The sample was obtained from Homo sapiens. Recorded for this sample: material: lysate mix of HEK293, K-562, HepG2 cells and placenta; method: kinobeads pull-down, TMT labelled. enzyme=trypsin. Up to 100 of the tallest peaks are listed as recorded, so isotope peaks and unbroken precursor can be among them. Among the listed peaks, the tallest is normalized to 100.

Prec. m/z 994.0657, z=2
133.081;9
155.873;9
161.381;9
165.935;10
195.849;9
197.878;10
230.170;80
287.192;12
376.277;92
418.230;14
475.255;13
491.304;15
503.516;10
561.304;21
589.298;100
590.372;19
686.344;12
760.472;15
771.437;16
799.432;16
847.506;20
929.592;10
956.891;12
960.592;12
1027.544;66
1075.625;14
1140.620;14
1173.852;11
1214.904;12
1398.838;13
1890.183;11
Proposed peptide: (+229.16)-GMGNPLLDISAVVDK(+229.16)
Est. probability: 0.99
Alternatives: none
Modifications: a TMT 6/10/11-plex tag on the N-terminus and a TMT 6/10/11-plex tag on K15; Chemical formula: C82[13C]8H153N19[15N]2O26S; Monoisotopic mass: 1986.1225 Da; Precursor mass error: -2.9 ppm; Intensity explained: 82%; Source protein: Adenosine kinase (ADK, P55263); Position in protein: 28-42; Organism: Homo sapiens; Peptide ends: one end was not made by the enzyme; Order not fixed by the main ion series: A11-V12
Fragment ions:
589.30	b4+
376.28	y1+
230.17	intact tag
1027.54	b8+
561.30	a4+
847.51	y6+
590.37	y3+
799.43	b6+
771.44	a6+
491.30	y2+
760.47	y5+
1075.63	y8+
418.23	b2+
1140.62	b9+
1398.84	y11+
475.26	b3+
287.19	b1+
686.34	b5+
960.59	y7+